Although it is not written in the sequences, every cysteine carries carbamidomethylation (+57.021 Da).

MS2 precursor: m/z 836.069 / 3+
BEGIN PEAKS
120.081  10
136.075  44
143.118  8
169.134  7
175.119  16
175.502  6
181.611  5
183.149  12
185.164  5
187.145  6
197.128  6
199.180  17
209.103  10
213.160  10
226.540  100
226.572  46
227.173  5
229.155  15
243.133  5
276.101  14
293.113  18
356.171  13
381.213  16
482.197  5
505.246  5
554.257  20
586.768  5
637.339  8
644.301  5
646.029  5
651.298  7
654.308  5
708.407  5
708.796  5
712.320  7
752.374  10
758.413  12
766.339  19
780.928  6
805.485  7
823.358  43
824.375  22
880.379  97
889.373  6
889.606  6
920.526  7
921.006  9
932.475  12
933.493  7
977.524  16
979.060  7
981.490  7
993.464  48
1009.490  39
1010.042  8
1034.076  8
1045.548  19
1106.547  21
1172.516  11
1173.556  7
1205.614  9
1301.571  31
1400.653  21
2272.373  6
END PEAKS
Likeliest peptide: AHFPAIDAGEYEVIIGGPDSYER
Estimated probability: 0.99
Alternatives: none
PTMs: none
Molecular formula: C113H164N28O37
Monoisotopic mass: 2505.1812 Da
Matched intensity: 48%
Precursor neutral mass: 2505.185 Da
Identified fragments: 175.119 -> y1, 554.257 -> y4, 766.339 -> y6, 823.358 -> y7, 880.379 -> y8, 993.464 -> y9, 1106.547 -> y10, 1205.614 -> y11, 209.103 -> b2, 356.171 -> b3, 637.339 -> b6, 752.374 -> b7, 505.246 -> b10^2+, 586.768 -> b11^2+, 1301.571 -> b12, 651.298 -> b12^2+, 1400.653 -> b13, 185.164 -> int VI-CO, 213.160 -> int VI, 293.113 -> int EY, 120.081 -> F immonium, 136.075 -> Y immonium

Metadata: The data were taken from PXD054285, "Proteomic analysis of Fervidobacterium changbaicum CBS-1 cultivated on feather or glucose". Biological source: Fervidobacterium changbaicum. Bead-beating protein extraction, short SDS-PAGE migration, single band excision, cysteine alkylation, trypsin digestion; Exploris 480 data-dependent acquisition, label-free spectral counting. Conditions of this sample: strain: CBS-1; genome: CP026721. Protease: trypsin. Measurements were performed with Orbitrap Exploris 480 as the instrument.